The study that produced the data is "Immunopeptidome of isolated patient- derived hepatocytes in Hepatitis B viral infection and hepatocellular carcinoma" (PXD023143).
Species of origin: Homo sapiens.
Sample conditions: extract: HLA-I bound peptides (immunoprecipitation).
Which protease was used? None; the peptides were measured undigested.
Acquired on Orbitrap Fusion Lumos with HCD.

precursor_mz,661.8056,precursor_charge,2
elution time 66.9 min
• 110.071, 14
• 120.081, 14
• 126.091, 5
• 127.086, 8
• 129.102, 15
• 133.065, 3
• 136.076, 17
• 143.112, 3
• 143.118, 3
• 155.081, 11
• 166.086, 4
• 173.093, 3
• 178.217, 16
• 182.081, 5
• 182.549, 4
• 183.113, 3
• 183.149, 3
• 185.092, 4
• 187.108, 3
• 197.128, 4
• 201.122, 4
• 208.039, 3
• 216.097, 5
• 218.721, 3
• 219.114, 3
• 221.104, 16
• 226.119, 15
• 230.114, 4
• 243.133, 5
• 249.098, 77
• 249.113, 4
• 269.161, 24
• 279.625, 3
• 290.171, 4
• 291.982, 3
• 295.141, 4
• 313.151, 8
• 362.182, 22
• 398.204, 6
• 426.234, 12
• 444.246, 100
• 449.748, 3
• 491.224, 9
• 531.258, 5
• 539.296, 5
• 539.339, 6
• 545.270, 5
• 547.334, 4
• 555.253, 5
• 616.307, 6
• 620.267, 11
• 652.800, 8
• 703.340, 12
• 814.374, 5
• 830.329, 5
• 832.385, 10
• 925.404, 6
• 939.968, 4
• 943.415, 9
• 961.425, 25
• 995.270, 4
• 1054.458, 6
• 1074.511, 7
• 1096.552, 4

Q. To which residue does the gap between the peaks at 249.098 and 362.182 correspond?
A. The distance between the peaks is 113.084, which fits the residue mass of leucine or isoleucine (L/I), 113.084.

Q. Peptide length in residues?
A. Peptide length = 11 residues.

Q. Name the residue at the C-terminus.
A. That is leucine or isoleucine (L/I).

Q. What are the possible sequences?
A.
#1 [Gln->pyro-Glu]-QHIEESFAEHL, probability 0.99

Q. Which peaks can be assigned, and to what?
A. 269.161 y(2) | 398.204 y(3) | 616.307 y(5) | 703.340 y(6) | 832.385 y(7) | 961.425 y(8) | 1074.511 y(9) | 249.098 b(2) | 362.182 b(3) | 491.224 b(4) | 620.267 b(5) | 925.404 b(8) | 814.374 y(7)-H2O | 943.415 y(8)-H2O | 221.104 a(2) | 652.800 precursor-H2O++ | 219.114 internal FA | 243.133 internal IE | 110.071 immonium H | 120.081 immonium F

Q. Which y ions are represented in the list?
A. y2, y3, y5, y6, y7, y8 and y9.

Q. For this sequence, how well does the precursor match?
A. m/z calculated: 661.8042. Resulting error: +2.1 ppm.

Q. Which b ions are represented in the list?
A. b2, b3, b4, b5 and b8.